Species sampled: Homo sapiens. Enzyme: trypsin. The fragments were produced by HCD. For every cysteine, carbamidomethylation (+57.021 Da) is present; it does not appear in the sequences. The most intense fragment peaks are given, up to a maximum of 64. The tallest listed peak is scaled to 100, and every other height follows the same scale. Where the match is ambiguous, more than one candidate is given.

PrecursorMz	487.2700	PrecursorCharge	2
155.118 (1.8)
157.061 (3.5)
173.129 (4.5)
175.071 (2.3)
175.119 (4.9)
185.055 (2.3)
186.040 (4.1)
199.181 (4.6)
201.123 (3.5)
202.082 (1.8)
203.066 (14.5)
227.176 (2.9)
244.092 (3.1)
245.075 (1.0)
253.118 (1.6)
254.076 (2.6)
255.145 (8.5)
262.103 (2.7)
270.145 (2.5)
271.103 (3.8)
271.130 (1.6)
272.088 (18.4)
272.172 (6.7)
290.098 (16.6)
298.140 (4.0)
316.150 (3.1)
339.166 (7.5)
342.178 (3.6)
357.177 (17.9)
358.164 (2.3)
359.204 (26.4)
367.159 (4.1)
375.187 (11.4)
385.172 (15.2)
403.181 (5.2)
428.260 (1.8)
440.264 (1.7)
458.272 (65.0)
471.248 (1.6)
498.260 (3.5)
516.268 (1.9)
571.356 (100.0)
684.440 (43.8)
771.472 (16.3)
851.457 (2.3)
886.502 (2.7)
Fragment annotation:
| m/z | ion |
|---|---|
| 175.119 | y1 |
| 272.172 | y2 |
| 359.204 | y3 |
| 458.272 | y4 |
| 571.356 | y5 |
| 684.440 | y6 |
| 771.472 | y7 |
| 886.502 | y8 |
| 203.066 | b2 |
| 290.098 | b3 |
| 403.181 | b4 |
| 516.268 | b5 |
| 255.145 | y2-NH3 |
| 342.178 | y3-NH3 |
| 440.264 | y4-H2O |
| 185.055 | b2-H2O |
| 186.040 | b2-NH3 |
| 272.088 | b3-H2O |
| 385.172 | b4-H2O |
| 498.260 | b5-H2O |
| 175.071 | a2 |
| 262.103 | a3 |
| 375.187 | a4 |
| 173.129 | int. SI-CO |
| 199.181 | int. II-CO |
| 201.123 | int. SI |
| 227.176 | int. II |
| 298.140 | int. N(+0.98)SI-H2O |
| 316.150 | int. N(+0.98)SI |
Suggested sequence: SN(+0.98)SIIVSPR (0.99)
Mods: deamidation on N2
Elemental formula: C41H72N12O15
Mass error: +1.5 ppm
Explained intensity: 87%
Cleavages seen: 8 of 8
Protein's organism: Homo sapiens
Order not fixed by the main ion series: none